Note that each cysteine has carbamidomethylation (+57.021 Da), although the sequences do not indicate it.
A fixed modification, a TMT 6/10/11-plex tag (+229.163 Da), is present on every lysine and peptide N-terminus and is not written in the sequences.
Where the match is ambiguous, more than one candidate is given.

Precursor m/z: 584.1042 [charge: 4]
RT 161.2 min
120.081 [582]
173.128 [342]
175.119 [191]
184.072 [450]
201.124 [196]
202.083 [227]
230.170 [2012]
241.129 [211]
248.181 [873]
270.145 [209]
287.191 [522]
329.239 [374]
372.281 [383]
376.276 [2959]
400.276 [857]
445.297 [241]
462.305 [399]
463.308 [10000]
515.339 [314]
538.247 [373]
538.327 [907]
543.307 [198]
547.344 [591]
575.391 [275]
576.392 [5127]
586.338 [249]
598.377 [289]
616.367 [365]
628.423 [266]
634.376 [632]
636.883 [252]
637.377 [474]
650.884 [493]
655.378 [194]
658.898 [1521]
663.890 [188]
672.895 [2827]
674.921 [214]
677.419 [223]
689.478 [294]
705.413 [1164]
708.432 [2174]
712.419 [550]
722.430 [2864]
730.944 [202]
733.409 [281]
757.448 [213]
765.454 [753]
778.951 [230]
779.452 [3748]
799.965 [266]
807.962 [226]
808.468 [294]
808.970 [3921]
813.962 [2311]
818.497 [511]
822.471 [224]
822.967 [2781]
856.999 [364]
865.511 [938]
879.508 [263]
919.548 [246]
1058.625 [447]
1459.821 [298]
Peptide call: GLFSAITRPTAVNSLISK
Assignment confidence: very high, 99%
Theoretical neutral mass: 2332.3884 Da | Precursor error: -0.3 ppm | Protein's organism: Homo sapiens
Matched peaks:
120.081 [582] <Imm-F>
173.128 [342] <internal-SL-CO>
175.119 [191] <?>
184.072 [450] <internal-NS-H2O>
201.124 [196] <internal-SL>
202.083 [227] <internal-NS>
230.170 [2012] <whole tag>
241.129 [211] <?>
248.181 [873] <?>
270.145 [209] <internal-PTA>
287.191 [522] <b1>
329.239 [374] <?>
372.281 [383] <a2>
376.276 [2959] <y1>
400.276 [857] <b2>
445.297 [241] <y2-H2O>
462.305 [399] <?>
463.308 [10000] <y2>
515.339 [314] <?>
538.247 [373] <?>
538.327 [907] <b8++>
543.307 [198] <?>
547.344 [591] <b3>
575.391 [275] <?>
576.392 [5127] <y3>
586.338 [249] <?>
598.377 [289] <?>
616.367 [365] <b4-H2O>
628.423 [266] <?>
634.376 [632] <b4>
636.883 [252] <?>
637.377 [474] <b10++>
650.884 [493] <?>
655.378 [194] <?>
658.898 [1521] <?>
663.890 [188] <b11-H2O++>
672.895 [2827] <b11++>
674.921 [214] <?>
677.419 [223] <a5>
689.478 [294] <y4>
705.413 [1164] <b5>
708.432 [2174] <?>
712.419 [550] <?>
722.430 [2864] <b12++>
730.944 [202] <?>
733.409 [281] <?>
757.448 [213] <?>
765.454 [753] <?>
778.951 [230] <?>
779.452 [3748] <b13++>
799.965 [266] <?>
807.962 [226] <?>
808.468 [294] <?>
808.970 [3921] <?>
813.962 [2311] <b14-H2O++>
818.497 [511] <b6>
822.471 [224] <?>
822.967 [2781] <b14++>
856.999 [364] <?>
865.511 [938] <?>
879.508 [263] <b15++>
919.548 [246] <b7>
1058.625 [447] <b8-NH3>
1459.821 [298] <?>

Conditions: Source organism: Homo sapiens. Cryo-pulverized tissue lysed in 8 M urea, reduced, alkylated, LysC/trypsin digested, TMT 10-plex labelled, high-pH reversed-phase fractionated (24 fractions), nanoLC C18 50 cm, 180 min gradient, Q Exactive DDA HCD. Recorded for this sample: material: lung tissue; clinical group: never-smoker lung adenocarcinoma without EGFR or ALK alteration; extract: tryptic peptides, high-pH reversed-phase fraction, global proteome; fraction: 10. Peptides were produced with trypsin as the protease. Instrument: Q Exactive, HCD.